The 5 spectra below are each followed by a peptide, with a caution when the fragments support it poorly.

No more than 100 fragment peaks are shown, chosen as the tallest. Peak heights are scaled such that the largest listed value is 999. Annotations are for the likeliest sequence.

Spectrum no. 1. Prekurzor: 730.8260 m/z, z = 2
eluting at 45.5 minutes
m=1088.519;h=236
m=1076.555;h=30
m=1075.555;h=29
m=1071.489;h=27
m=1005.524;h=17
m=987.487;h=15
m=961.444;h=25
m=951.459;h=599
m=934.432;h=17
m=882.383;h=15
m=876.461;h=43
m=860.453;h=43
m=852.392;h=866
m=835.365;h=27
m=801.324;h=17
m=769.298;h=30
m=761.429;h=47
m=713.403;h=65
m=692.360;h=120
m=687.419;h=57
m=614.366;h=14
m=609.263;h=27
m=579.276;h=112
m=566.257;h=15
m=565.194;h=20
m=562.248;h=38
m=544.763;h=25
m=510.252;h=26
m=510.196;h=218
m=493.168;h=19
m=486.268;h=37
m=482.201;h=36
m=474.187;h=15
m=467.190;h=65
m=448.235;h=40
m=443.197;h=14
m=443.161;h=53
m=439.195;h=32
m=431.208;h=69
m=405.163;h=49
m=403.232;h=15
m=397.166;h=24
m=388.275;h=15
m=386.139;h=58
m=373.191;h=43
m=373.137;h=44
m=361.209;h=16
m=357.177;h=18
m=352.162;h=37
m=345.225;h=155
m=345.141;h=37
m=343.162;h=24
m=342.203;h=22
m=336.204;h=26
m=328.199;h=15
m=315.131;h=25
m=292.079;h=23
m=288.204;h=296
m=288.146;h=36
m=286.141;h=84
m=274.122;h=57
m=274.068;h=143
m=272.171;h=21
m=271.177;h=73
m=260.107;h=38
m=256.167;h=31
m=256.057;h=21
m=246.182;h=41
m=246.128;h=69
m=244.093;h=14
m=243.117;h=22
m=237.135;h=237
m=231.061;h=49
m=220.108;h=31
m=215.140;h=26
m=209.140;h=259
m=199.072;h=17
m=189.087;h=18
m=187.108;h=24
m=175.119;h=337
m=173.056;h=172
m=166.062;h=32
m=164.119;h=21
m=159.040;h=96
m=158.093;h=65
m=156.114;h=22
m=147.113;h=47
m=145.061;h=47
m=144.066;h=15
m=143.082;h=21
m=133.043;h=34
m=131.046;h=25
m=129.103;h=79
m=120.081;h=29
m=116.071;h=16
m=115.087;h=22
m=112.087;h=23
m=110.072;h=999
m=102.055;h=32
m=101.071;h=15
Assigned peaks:
175.119  y1
288.204  y2
448.235  y3
579.276  y4
692.360  y5
852.392  y6
951.459  y7
1088.519  y8
544.763  y8++
159.040  b1
274.068  b2
373.137  b3
510.196  b4
609.263  b5
769.298  b6
882.383  b7
158.093  y1-NH3
271.177  y2-NH3
431.208  y3-NH3
562.248  y4-NH3
835.365  y6-NH3
934.432  y7-NH3
1071.489  y8-NH3
256.057  b2-H2O
131.046  a1
345.141  a3
482.201  a4
209.140  int. VH-CO
237.135  int. VH
246.128  int. C[Carbamidomethyl]I-CO
260.107  int. VC[Carbamidomethyl]
274.122  int. C[Carbamidomethyl]I
292.079  int. MC[Carbamidomethyl]
336.204  int. VHV
352.162  int. DVH
373.191  int. VC[Carbamidomethyl]I
397.166  int. HVC[Carbamidomethyl]
405.163  int. C[Carbamidomethyl]IM
510.252  int. HVC[Carbamidomethyl]I
565.194  int. C[Carbamidomethyl]IMC[Carbamidomethyl]
110.072  Imm-H
112.087  Imm-R-NH3
133.043  Imm-C(cam)
Candidate: [Carbamyl]-DDVHVC[Carbamidomethyl]IMC[Carbamidomethyl]LR 99%
Mass error: +0.3 ppm

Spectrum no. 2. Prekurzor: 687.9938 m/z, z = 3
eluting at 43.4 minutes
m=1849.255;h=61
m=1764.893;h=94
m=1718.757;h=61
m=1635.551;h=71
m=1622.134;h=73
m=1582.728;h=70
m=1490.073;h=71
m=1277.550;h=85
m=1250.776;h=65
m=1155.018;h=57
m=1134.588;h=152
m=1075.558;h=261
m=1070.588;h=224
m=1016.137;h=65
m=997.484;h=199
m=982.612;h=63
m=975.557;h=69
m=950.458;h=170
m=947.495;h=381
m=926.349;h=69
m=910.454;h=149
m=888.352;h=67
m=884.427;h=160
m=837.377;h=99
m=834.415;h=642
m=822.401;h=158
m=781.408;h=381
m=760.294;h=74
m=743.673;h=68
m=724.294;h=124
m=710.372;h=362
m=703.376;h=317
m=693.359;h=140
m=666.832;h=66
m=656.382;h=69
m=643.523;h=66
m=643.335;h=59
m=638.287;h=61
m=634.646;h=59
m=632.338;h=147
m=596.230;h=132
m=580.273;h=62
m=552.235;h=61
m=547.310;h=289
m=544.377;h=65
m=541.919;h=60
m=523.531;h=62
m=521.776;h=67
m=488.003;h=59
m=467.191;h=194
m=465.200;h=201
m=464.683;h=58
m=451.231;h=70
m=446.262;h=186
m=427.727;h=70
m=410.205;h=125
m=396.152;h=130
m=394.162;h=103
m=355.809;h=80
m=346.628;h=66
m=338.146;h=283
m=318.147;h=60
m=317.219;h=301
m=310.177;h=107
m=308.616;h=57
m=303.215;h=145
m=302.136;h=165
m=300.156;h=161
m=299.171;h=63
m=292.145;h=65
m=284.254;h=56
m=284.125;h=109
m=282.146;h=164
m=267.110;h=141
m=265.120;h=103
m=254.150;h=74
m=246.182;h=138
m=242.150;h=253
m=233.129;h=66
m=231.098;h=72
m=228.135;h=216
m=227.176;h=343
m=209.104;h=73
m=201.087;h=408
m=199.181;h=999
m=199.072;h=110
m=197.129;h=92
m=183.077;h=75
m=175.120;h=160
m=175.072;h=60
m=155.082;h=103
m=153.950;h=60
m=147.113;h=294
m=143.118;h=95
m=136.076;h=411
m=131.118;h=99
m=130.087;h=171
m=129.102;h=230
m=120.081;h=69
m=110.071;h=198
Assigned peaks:
147.113  y1
246.182  y2
317.219  y3
446.262  y4
547.310  y5
710.372  y6
781.408  y7
910.454  y8
997.484  y9
227.176  b2
693.359  b6
822.401  b7
950.458  b8
129.102  y1-H2O
130.087  y1-NH3
199.181  a2
282.146  int. EAV-H2O
284.125  int. TEA-H2O
300.156  int. EAV
302.136  int. TEA
338.146  int. EAH
394.162  int. YTE
396.152  int. HEE
451.231  int. LEAH
465.200  int. EAYT
467.191  int. EAHE
110.071  Imm-H
136.076  Imm-Y
Candidate: LLEAHEEQN[Deamidated]SEAYTEAVK 80%; alternatively LLEAHEEQNSEAYTEAVK via the M+1 peak 15%

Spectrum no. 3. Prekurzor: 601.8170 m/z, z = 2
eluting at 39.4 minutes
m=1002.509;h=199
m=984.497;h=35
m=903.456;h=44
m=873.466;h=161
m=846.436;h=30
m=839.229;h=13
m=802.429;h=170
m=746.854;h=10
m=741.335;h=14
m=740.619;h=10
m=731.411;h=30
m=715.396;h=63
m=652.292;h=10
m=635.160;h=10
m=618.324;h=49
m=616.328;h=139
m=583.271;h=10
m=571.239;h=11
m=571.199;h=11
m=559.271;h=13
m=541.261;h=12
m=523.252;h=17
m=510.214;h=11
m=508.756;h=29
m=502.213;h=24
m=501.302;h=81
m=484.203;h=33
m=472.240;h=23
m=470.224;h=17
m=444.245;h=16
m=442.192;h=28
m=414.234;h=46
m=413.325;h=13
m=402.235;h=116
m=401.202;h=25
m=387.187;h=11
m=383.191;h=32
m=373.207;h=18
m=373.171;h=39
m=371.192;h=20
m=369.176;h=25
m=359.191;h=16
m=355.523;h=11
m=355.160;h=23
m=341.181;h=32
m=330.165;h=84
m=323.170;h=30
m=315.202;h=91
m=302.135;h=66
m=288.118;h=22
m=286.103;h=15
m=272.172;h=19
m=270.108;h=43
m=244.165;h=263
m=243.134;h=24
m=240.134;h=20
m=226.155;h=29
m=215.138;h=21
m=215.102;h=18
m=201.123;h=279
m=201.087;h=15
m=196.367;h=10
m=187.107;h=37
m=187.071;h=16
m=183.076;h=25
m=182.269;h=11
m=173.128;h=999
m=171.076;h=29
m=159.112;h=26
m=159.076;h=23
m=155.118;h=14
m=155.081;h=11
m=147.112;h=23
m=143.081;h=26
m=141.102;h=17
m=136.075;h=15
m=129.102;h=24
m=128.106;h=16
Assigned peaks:
147.112  y1
244.165  y2
315.202  y3
402.235  y4
501.302  y5
616.328  y6
715.396  y7
802.429  y8
873.466  y9
1002.509  y10
201.123  b2
330.165  b3
401.202  b4
129.102  y1-H2O
226.155  y2-H2O
984.497  y10-H2O
383.191  b4-H2O
470.224  b5-H2O
173.128  a2
373.207  a4
159.076  int. AS
159.112  int. SV-CO
183.076  int. EA-H2O
187.107  int. SV
201.087  int. EA
215.102  int. VD
215.138  int. IE-CO
243.134  int. IE
270.108  int. EAS-H2O
288.118  int. EAS
302.135  int. SVD
373.171  int. ASVD
387.187  int. EASV
Candidate: SIEASVDVSAPK 70%; alternatively SIQ[Deamidated]ASVDVSAPK 20%
More than one sequence is compatible with the scan.

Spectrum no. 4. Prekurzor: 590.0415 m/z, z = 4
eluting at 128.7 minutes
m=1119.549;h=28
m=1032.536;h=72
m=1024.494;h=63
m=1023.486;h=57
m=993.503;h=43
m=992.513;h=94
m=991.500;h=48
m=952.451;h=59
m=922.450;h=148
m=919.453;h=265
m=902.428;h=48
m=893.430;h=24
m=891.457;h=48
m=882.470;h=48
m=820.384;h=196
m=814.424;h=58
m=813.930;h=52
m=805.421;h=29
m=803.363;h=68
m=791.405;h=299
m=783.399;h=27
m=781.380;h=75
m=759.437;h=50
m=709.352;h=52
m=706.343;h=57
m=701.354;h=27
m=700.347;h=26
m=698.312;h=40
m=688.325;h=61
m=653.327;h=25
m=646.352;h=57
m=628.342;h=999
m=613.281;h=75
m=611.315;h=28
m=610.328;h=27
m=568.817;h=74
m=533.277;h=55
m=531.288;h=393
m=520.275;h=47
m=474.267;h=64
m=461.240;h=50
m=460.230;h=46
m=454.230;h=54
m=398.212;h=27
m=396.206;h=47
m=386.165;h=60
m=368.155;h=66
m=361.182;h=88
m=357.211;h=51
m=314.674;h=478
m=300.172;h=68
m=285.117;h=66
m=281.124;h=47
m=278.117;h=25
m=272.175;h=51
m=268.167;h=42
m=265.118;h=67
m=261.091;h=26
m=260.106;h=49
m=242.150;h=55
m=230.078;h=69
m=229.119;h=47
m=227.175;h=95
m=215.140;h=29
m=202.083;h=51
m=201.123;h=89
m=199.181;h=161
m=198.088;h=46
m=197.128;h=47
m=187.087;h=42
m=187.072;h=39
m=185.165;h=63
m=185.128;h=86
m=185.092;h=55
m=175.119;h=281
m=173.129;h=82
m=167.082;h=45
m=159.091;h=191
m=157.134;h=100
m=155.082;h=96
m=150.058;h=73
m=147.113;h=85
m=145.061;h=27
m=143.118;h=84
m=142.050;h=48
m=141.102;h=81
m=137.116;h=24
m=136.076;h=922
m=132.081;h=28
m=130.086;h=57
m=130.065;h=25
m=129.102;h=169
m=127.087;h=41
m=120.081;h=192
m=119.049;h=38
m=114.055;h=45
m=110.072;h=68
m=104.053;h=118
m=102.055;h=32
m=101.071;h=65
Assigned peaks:
175.119  y1
361.182  y3
474.267  y4
531.288  y5
628.342  y6
314.674  y6++
791.405  y7
396.206  y7++
922.450  y8
1023.486  y9
357.211  b3
520.275  b4
706.343  b6
820.384  b7
919.453  b8
460.230  b8++
1032.536  b9
610.328  y6-H2O
611.315  y6-NH3
114.055  b2-NH3++
688.325  b6-H2O
803.363  b7-NH3
902.428  b8-NH3
709.352  b14-H2O++
891.457  a8
127.087  int. PG-CO
145.061  int. SG
155.082  int. PG
157.134  int. IA-CO
173.129  int. LS-CO
185.128  int. IA
187.072  int. AN[Deamidated]
201.123  int. LS
202.083  int. SGG
229.119  int. DL
230.078  int. N[Deamidated]N
242.150  int. GIA
268.167  int. PGI
454.230  int. PGIAD
104.053  Imm-M
136.076  Imm-Y
1024.494  y9 13C
Candidate: KDLYAN[Deamidated]NVLSGGTTMYPGIADR 90%; alternatively KDLYANN[Deamidated]VLSGGTTMYPGIADR 5%
The peaks do not settle the modification site.
Mass error: -0.0 ppm

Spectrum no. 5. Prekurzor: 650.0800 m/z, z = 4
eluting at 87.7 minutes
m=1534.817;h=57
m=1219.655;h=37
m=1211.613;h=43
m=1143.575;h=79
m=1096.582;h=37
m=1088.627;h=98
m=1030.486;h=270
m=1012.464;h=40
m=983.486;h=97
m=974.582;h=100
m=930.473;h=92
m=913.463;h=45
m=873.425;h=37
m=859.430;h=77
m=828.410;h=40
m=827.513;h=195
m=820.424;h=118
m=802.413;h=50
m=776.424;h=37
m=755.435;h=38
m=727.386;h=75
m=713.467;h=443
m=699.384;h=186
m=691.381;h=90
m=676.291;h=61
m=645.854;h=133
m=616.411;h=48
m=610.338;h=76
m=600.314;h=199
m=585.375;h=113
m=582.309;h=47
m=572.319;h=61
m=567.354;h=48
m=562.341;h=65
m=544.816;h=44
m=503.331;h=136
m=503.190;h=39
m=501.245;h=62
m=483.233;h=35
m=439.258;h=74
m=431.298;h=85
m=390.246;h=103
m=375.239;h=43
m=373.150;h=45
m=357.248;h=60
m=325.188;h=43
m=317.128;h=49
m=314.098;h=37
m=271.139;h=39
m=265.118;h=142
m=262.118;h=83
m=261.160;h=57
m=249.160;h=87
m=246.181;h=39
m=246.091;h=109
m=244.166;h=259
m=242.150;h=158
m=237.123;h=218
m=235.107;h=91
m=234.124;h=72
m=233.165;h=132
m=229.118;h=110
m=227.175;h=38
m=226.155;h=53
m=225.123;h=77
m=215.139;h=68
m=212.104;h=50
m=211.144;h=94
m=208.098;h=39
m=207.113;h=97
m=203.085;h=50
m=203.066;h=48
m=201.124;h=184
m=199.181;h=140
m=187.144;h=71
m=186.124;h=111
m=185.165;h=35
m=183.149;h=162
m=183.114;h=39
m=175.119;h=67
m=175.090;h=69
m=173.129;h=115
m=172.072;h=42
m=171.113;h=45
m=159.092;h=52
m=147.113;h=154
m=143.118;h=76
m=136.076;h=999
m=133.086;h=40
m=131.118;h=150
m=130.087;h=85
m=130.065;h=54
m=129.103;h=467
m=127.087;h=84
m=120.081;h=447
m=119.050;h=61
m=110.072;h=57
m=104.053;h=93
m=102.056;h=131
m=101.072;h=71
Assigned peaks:
147.113  y1
390.246  y3
503.331  y4
616.411  y5
713.467  y6
827.513  y7
974.582  y8
1088.627  y9
544.816  y9++
1219.655  y10
610.338  y10++
645.854  y11++
727.386  y12++
186.124  b2
501.245  b4
600.314  b5
699.384  b6
1030.486  b9
1143.575  b10
129.103  y1-H2O
130.087  y1-NH3
483.233  b4-H2O
582.309  b5-H2O
1012.464  b9-H2O
572.319  a5
173.129  int. IS-CO
175.090  int. AM-CO
183.114  int. IS-H2O
183.149  int. PI-CO
199.181  int. II-CO
201.124  int. IS
203.066  int. SD
203.085  int. AM
207.113  int. YA-CO
211.144  int. PI
212.104  int. NP
227.175  int. II
229.118  int. EV
234.124  int. NF-CO
235.107  int. YA
246.091  int. MN
262.118  int. NF
317.128  int. AMN
325.188  int. NPI
373.150  int. GWE
102.056  Imm-E
104.053  Imm-M
120.081  Imm-F
136.076  Imm-Y
159.092  Imm-W
Candidate: KGWEVVESDLYAMNFNPIISRK via the M+1 peak 90%

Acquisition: Sample organism: Homo sapiens. The protease used was trypsin. The experiment used HCD for fragmentation.